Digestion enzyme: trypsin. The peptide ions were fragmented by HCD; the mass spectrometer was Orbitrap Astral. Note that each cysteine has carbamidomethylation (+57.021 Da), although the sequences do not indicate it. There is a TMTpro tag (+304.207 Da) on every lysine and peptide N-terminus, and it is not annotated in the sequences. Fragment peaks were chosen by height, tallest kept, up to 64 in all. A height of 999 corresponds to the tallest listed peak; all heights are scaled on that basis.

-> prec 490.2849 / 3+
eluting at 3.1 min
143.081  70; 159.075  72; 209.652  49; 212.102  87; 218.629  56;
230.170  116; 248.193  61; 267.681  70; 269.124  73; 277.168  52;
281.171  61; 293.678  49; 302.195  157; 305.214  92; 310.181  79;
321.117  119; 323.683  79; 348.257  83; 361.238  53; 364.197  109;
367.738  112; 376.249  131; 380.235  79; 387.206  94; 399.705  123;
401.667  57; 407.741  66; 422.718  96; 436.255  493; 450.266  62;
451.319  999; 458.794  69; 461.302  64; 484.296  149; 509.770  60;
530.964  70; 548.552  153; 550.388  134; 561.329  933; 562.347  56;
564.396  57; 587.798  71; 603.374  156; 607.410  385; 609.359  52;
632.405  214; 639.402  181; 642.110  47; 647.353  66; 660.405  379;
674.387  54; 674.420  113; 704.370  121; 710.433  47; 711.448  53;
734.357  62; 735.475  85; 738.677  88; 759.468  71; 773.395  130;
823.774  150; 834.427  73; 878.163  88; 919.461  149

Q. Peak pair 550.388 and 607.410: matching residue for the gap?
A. Gap of 57.022 observed, consistent with residue mass 57.021 for glycine (G).

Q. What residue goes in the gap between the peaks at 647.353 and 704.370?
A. The gap equals 57.017 and corresponds to glycine (G), which has a residue mass of 57.021.

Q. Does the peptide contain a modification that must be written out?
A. No modifications to list.

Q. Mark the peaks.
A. y1 at 451.319, y2 at 550.388, y3 at 607.410, b1 at 436.255, b3 at 647.353, b4 at 704.370, b7 at 919.461, b5-H2O at 773.395, PNG internal at 269.124, tag ion at 305.214

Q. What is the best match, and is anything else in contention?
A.
1) MPNGSAGVK (99%)
Probable second peptide in the scan: AANVVASTK, charge 3, m/z 490.30; its peaks: b3 at 561.329, y3 at 639.402, y4 at 710.433, b5 at 759.468